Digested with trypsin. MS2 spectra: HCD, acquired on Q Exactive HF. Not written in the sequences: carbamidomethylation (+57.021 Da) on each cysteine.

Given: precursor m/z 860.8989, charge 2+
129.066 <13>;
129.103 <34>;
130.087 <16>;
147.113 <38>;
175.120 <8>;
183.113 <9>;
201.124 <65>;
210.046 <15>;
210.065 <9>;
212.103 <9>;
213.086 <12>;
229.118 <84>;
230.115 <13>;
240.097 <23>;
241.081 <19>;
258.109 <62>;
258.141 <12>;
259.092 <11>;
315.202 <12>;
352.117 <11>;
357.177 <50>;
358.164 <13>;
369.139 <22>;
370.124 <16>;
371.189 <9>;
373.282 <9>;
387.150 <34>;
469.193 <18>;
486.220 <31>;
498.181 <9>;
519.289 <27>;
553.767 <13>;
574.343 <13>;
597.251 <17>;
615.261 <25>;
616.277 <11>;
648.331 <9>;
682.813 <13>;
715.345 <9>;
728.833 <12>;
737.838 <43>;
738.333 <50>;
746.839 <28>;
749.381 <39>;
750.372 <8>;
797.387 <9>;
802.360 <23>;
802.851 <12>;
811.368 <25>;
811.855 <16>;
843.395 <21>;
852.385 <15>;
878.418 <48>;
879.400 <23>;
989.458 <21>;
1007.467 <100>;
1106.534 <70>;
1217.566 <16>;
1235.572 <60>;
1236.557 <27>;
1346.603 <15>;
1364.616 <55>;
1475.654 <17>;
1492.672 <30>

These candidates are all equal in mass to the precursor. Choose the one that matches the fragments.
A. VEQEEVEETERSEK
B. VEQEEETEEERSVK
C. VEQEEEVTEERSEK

Choose A, VEQEEVEETERSEK.

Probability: 0.99
Ion assignments: 129.103 y1-H2O, 130.087 y1-NH3, 147.113 y1, 201.124 a2, 229.118 b2, 230.115 internal EQ-CO, 240.097 internal EQ-H2O, 241.081 internal EE-H2O, 258.109 internal EQ, 258.141 y2-H2O, 259.092 internal EE, 357.177 b3, 358.164 internal EEV, 369.139 internal EQE-H2O, 387.150 internal EQE, 469.193 b4-NH3, 486.220 b4, 519.289 y4, 553.767 y9++, 597.251 b5-H2O, 615.261 b5, 648.331 y5, 682.813 y11++, 737.838 y12-H2O++, 738.333 y12-NH3++, 746.839 y12++, 749.381 y6, 802.360 y13-H2O++, 802.851 y13-NH3++, 811.368 y13++, 852.385 precursor-NH3++, 878.418 y7, 989.458 y8-H2O, 1007.467 y8, 1106.534 y9, 1217.566 y10-H2O, 1235.572 y10, 1346.603 y11-H2O, 1364.616 y11, 1475.654 y12-NH3, 1492.672 y12